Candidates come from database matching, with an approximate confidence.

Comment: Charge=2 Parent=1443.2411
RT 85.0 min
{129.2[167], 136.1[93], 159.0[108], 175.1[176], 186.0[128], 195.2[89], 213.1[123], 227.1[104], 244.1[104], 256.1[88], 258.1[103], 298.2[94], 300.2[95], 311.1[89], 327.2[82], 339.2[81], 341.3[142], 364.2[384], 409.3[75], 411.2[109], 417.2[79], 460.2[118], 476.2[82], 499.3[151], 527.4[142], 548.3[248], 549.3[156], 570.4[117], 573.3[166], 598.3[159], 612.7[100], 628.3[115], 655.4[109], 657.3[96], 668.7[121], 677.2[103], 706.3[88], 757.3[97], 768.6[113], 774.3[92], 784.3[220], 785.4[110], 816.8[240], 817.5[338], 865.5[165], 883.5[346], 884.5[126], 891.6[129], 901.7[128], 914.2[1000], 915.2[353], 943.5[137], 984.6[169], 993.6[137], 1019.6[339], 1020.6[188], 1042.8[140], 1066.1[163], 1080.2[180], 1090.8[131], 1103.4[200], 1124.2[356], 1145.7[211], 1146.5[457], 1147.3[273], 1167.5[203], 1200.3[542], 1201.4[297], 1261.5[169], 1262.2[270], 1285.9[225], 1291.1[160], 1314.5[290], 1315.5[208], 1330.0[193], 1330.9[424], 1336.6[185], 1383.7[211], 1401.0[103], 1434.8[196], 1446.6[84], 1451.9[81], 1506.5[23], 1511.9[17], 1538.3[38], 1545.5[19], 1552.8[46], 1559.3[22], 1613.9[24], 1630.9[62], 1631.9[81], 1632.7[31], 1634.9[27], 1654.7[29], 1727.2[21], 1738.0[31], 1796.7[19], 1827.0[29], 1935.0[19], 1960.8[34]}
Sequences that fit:
  LLHYAGEVTYSVTGFLDKNNDLLFR: confident
PTMs: none | Formula: C133H201N33O39 | Calculated mass: 2884.4759 Da | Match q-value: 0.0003 | Protein match: Unconventional myosin-Ic (Myo1c, Q9WTI7) | Location: 544-568 | Protein's organism: Mus musculus
Peaks accounted for:
136.1: imm. Y
175.1: y1
227.1: b2
364.2: b3
417.2: y3-H2O
499.3: a4
527.4: b4
548.3: y4
570.4: a5
598.3: b5
655.4: b6
784.3: b7
785.4: b7 iso1
817.5: y14-H2O 2+
865.5: b8-H2O
883.5: b8
884.5: b8 iso1
891.6: y7
984.6: b9
1019.6: y8
1020.6: y8 iso1
1552.8: y13
1634.9: y14-NH3

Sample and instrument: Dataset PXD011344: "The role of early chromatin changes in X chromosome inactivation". The sample under study is from Mus musculus. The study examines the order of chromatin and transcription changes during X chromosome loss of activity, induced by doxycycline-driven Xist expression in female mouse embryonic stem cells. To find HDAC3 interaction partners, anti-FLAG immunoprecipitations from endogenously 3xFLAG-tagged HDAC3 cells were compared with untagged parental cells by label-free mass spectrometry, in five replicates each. Experimental condition: strain: TX1072 female embryonic stem cell line or derived clone; material: embryonic stem cell nuclear extract; extract: anti-FLAG immunoprecipitation, on-bead digest. Peptides were generated by digestion with trypsin. The measurements used Orbitrap Fusion as the mass spectrometer and HCD for fragmentation. Fragment tolerance: 0.5 m/z.